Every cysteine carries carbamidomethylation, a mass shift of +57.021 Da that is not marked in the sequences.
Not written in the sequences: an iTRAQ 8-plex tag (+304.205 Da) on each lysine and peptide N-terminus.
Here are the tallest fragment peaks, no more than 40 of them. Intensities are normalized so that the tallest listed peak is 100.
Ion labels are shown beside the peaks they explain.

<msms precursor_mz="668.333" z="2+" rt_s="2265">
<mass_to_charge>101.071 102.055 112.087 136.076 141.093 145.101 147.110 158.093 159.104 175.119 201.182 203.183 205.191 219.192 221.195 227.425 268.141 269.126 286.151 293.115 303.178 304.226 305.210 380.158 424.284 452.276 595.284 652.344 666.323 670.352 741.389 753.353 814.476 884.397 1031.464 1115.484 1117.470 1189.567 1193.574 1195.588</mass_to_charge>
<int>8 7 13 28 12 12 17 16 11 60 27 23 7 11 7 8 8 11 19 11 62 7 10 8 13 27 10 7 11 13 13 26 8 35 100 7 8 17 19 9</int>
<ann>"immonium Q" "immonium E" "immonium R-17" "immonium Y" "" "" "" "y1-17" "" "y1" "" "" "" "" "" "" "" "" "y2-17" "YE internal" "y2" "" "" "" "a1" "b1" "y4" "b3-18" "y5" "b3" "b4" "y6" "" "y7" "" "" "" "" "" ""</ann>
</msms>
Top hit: FMSAYEQR (prob. 0.99)
Formula: C52[13C]7H90N15[15N]O17S
Theoretical neutral mass: 1334.6596 Da
Matched intensity: 52%
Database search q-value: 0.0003
Measured neutral mass: 1334.651 Da
Residues the ladder does not order: Y5-E6

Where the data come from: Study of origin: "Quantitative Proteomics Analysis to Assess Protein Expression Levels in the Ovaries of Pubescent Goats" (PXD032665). Species of origin: Capra hircus. Sample details: strain: Anhui white goat; material: ovary; itraq mix: prepubertal and pubertal ovaries. Proteolytic enzyme: trypsin. Mass spectrometer used: Q Exactive HF.